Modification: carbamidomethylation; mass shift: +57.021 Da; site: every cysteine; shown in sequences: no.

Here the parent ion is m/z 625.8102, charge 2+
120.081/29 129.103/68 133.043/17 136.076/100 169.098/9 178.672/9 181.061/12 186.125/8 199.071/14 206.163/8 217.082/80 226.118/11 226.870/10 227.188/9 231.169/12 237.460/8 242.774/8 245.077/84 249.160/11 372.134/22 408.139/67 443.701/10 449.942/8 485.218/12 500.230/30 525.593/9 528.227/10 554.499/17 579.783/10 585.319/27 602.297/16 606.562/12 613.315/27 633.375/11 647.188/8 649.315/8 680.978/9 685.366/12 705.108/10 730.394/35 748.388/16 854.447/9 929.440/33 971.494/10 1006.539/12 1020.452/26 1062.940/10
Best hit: DEYIKPNCIV
Estimated confidence: firm, 99%
Chemical formula: C55H87N13O18S
Mass error: +3.7 ppm
Matched intensity: 52%
Precursor neutral mass: 1249.606 Da
Residues whose order the peaks leave open: D1-E2, P6-C8, I9-V10
Marked peaks: {"y2": 231.169, "y5": 602.297, "y6": 730.394, "y8": 1006.539, "b2": 245.077, "b3": 408.139, "b5": 649.315, "b8": 1020.452, "a2": 217.082, "internal PNC": 372.134, "internal PNCI": 485.218, "internal KPNC": 500.230, "Imm-C(cam)": 133.043, "Imm-Y": 136.076}

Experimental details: Protein cleavage by Asp-N. Fragmentation by HCD; spectra measured on Orbitrap Exploris 480.